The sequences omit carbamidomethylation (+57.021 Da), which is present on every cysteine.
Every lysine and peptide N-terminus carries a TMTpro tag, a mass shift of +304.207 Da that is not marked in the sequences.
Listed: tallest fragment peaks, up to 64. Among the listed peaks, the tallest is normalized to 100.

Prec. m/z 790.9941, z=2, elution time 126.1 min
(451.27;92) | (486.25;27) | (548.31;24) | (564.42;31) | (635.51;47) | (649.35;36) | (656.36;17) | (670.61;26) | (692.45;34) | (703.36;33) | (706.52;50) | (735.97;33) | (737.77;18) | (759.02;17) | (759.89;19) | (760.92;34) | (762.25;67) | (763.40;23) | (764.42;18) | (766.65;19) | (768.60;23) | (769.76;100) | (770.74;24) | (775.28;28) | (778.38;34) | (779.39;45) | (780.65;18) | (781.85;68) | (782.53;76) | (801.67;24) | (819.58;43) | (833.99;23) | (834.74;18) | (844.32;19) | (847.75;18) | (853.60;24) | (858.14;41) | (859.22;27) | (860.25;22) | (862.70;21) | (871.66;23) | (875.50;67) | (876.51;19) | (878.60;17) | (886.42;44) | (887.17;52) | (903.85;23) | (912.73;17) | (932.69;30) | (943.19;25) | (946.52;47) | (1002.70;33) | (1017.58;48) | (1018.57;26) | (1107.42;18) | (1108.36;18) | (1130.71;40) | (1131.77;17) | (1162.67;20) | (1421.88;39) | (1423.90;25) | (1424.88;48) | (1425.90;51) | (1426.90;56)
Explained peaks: y1 = 451.27, y2 = 564.42, y3 = 635.51, y4 = 706.52, y5 = 819.58, y6 = 932.69, y8 = 1162.67, b3 = 649.35, b5 = 875.50, b6 = 946.52, b7 = 1017.58, b8 = 1130.71, prec-H2O++ = 781.85, b5 13C = 876.51, b7 13C = 1018.57, b8 13C = 1131.77
Hits:
- NTEILAALK - 0.99
PTMs: only the fixed ones; Error: -3.7 ppm; Share of listed intensity explained: 32%; Cleavages seen: 7 of 8; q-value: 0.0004; From protein: Protein MON2 homolog (MON2, Q7Z3U7); Position in protein: 53-61

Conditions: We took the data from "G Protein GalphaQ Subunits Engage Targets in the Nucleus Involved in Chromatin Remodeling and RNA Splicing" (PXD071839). Source organism: Homo sapiens. Sample details: strain: HEK293A; material: cells; extract: streptavidin pulldown of biotinylated proteins; multiplexed conditions: Galphaq(Q209L)-TurboID, Galphaq(wild type)-TurboID, TurboID-CaaX control. For digestion, trypsin was used. The mass spectrometer used was Orbitrap Fusion, with CID as the fragmentation method. MS2 resolution: low (0.5 m/z tolerance).